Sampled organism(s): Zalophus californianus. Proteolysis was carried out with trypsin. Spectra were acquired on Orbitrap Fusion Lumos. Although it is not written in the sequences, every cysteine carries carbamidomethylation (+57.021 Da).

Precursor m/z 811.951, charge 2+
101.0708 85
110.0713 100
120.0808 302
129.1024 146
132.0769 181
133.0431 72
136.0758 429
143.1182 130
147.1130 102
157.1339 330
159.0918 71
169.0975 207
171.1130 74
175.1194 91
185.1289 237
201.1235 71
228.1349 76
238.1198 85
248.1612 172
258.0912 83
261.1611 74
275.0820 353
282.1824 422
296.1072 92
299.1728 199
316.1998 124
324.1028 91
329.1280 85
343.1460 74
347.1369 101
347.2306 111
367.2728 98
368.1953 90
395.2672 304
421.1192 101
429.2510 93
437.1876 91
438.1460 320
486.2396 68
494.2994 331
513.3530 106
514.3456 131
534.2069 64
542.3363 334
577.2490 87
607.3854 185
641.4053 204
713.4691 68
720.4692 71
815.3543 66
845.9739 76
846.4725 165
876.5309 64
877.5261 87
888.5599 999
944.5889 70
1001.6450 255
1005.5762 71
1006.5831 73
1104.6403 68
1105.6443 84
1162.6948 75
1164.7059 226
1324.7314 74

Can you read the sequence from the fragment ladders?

At charge 2+, a precursor m/z of 811.951 gives a neutral mass of 1621.887 Da.

y series, read from the C-terminus, beginning at water plus a proton (19.018):
y1 147.1130: +128.0952 = K
y2 248.1612: +101.0482 = T
y3 347.2306: +99.0694 = V
y4 494.2994: +147.0688 = F
y5 607.3854: +113.0860 = L/I
y6 720.4692: +113.0838 = L/I
y8 888.5599: +168.0907 = a gap that could be A + P
y9 1001.6450: +113.0851 = L/I
y10 1164.7059: +163.0609 = Y
y11 1324.7314: +160.0255 = C(+57.02)
What is left from the last y ion to MH+: 298.16 = a gap that this step does not resolve

b series from the N-terminal end, starting value H+ (1.007):
b2 185.1289: +184.1216 = a gap that could be A + L/I
b3 299.1728: +114.0439 = N

These singly charged ions give only part of the sequence: {184.1216}NCYL{168.0907}LLFVTK. Mass does not tell L from I, so L stands for either.

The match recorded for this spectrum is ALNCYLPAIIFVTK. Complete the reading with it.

AL weighs 184.121, for the gap of 184.1216.
PA weighs 168.090, for the gap of 168.0907.
Peptide mass: 1621.890 Da (calculated).

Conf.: 0.99
Fragment ions:
y_1 +K: 147.1130
y_2 +T: 248.1612
y_3 +V: 347.2306
y_4 +F: 494.2994
y_5 +I: 607.3854
y_6 +I: 720.4692
y_8 +PA: 888.5599
y_9 +L: 1001.6450
y_10 +Y: 1164.7059
y_11 +C: 1324.7314
b_2 +AL: 185.1289
b_3 +N: 299.1728
y_1-H2O: 129.1024
a_2: 157.1339
int. PA: 169.0975
int. VT: 201.1235
int. LN: 228.1349
int. IF: 261.1611
int. NC: 275.0820
int. LPA: 282.1824
int. CY-CO: 296.1072
int. CY: 324.1028
int. LPAI: 395.2672
int. CYL: 437.1876
int. NCY: 438.1460
int. PAIIF: 542.3363
int. PAIIFV: 641.4053
imm. F: 120.0808
imm. C(cam): 133.0431
imm. Y: 136.0758